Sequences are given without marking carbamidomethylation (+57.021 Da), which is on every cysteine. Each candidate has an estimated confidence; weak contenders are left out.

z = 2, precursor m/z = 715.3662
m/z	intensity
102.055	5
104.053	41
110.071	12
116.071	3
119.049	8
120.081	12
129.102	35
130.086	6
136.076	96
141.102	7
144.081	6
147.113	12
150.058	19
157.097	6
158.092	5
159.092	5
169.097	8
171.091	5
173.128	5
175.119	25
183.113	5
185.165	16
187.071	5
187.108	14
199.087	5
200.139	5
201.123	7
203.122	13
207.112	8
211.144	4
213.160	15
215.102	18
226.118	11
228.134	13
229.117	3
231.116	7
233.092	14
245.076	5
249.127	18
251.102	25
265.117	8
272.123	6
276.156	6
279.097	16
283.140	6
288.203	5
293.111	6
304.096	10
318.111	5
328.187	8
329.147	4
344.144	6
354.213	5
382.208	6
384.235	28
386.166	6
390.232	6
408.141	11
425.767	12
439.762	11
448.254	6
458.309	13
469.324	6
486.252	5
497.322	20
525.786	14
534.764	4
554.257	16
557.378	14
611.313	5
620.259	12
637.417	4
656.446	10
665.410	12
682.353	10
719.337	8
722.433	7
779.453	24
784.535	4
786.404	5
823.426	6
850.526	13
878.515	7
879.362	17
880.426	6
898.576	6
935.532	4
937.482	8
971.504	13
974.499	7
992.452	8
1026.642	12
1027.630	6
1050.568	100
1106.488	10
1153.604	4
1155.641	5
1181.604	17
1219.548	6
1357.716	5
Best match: LNRLPAGGVGDMVM
Match confidence: 0.99
Mods: none
Precursor error: -2.7 ppm
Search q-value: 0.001
Protein match: 60S ribosomal protein L23 (NCU02905, Q7SHJ9)
Measured neutral mass: 1428.718 Da
Peptide ends: one end was not made by the enzyme
Fragment matches: {"150.058": "y1", "249.127": "y2", "228.134": "b2", "384.235": "b3", "497.322": "b4", "665.410": "b6", "722.433": "b7", "779.453": "b8", "390.232": "b8^2", "878.515": "b9", "439.762": "b9^2", "935.532": "b10", "1050.568": "b11", "525.786": "b11^2", "1181.604": "b12", "231.116": "y2-18", "200.139": "a2", "469.324": "a4", "637.417": "a6", "850.526": "a9", "226.118": "PAG internal", "272.123": "VGD internal", "283.140": "PAGG internal", "304.096": "GDM internal", "329.147": "GVGD internal", "382.208": "PAGGV internal", "104.053": "M immonium"}

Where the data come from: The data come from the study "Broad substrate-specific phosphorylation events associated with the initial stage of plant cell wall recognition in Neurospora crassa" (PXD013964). Source organism: Neurospora crassa. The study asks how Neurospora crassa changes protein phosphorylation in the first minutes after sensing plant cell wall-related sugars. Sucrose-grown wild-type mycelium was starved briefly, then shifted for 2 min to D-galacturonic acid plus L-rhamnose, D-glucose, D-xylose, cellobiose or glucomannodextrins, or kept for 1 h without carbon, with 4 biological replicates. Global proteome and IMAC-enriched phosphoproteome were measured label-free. The sample: strain: FGSC 2489; genotype: wild type; medium: Vogel's salts, pre-grown on 2% sucrose; treatment: glucomannodextrins; dose: 2 mM; time: 2 minute. The proteins had been digested by trypsin. The spectra were recorded on Q Exactive.